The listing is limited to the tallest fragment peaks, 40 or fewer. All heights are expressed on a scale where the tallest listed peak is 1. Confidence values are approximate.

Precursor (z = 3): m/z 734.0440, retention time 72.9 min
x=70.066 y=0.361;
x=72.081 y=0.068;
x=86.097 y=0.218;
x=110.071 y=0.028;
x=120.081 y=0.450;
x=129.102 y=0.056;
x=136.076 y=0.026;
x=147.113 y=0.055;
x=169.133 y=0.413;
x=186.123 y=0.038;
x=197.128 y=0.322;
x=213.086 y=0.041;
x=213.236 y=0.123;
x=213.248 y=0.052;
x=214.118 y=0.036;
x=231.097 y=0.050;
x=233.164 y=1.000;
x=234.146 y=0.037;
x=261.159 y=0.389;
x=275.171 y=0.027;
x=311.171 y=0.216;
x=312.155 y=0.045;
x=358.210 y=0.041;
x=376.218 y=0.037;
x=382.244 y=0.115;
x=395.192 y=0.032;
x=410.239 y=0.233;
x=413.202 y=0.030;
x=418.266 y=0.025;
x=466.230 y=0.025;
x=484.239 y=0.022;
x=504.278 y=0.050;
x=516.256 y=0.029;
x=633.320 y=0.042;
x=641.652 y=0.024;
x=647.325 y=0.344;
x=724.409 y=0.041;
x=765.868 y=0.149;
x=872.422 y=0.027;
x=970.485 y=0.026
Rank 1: FLPVNVPYHSHYLEGATQK
P(correct): 0.99
Monoisotopic mass: 2199.1113 Da
Bonds covered: 9 of 18
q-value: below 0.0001
Species: Cryptococcus neoformans
Precursor neutral mass: 2199.110 Da
Residues the ladder does not order: F1-L2, N5-V6, P7-L13, G15-A16
Fragment ions:
70.066	immonium P
72.081	immonium V
86.097	immonium L/I
110.071	immonium H
120.081	immonium F
129.102	y1-H2O
136.076	immonium Y
147.113	y1
169.133	PV-CO internal
186.123	VN-CO internal
197.128	PV internal
214.118	VN internal
233.164	a2
261.159	b2
275.171	y2
311.171	PVN internal
358.210	b3
376.218	y3
410.239	PVNV internal
504.278	y5
633.320	y6
647.325	y17^3+
765.868	y13^2+
872.422	y15^2+
970.485	y17^2+

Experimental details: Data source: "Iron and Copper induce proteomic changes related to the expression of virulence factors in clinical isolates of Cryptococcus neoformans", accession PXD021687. Organism: Cryptococcus neoformans VNI. The sample: strain: clinical isolate 2807 (VNI); material: cytoplasmic protein extract of yeast cells; medium: minimal medium. Digestion was done with trypsin. Instrument for these spectra: Q Exactive HF.